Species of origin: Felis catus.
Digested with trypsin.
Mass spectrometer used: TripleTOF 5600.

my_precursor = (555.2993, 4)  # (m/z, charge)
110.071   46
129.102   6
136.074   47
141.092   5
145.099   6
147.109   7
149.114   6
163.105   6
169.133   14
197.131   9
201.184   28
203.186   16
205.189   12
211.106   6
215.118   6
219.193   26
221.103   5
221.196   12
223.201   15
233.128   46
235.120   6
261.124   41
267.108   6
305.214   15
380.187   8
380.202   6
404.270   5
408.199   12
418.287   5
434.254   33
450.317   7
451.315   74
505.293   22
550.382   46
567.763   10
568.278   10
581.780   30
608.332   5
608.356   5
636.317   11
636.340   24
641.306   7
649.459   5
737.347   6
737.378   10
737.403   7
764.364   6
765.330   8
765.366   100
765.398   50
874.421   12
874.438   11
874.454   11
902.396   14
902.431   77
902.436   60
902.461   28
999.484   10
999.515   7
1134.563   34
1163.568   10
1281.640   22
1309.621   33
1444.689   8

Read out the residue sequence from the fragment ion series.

The precursor, m/z 555.2993 with charge state 4+, has neutral mass 2217.168 Da.

y ladder from the C-terminus, baseline water + proton = 19.018:
y1 451.315: +432.297 = K(+304.21)
y2 550.382: +99.067 = V
y3 649.459: +99.077 = V
Step from the last y ion to MH+: 1568.72 = a gap (residues unknown)

b series (read from the N-terminus; start 1.007, a proton):
b1 434.254: +433.247 = E with the terminal +304.21
b2 505.293: +71.039 = A
b3 636.340: +131.047 = M
b4 765.366: +129.026 = E
b5 902.436: +137.070 = H
b6 999.484: +97.048 = P
b8 1309.621: +310.137 = a gap (could be F + Y, in either order)

Across the two ladders, b 1309.621 to the complement of y 649.459: 260.10 = a gap (could be E + M, or L/I + M(+15.99), or P + Y, in either order)

Putting the steps together: [iTRAQ8plex]-EAMEHP<gap 310.137><gap 260.10>VVK[iTRAQ8plex]. This is not a full sequence.

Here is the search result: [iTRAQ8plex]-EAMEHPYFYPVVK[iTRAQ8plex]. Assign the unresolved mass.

The gap of 310.137 is YF, calculated 310.132.
The gap of 260.10 is YP, calculated 260.116.
Total: 2217.175 Da calculated, 2217.168 Da from the precursor.

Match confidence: firm, 99%
Peak identities:
110.07: H immonium
136.07: Y immonium
233.13: int PY-CO
235.12: int HP
261.12: int PY
267.11: int EH
305.21: intact tag
434.25: b1
451.32: y1
505.29: b2
550.38: y2
581.78: b7²⁺
608.33: a3
636.34: b3
649.46: y3
737.38: a4
765.37: b4
874.44: a5
902.44: b5
999.48: b6
1309.62: b8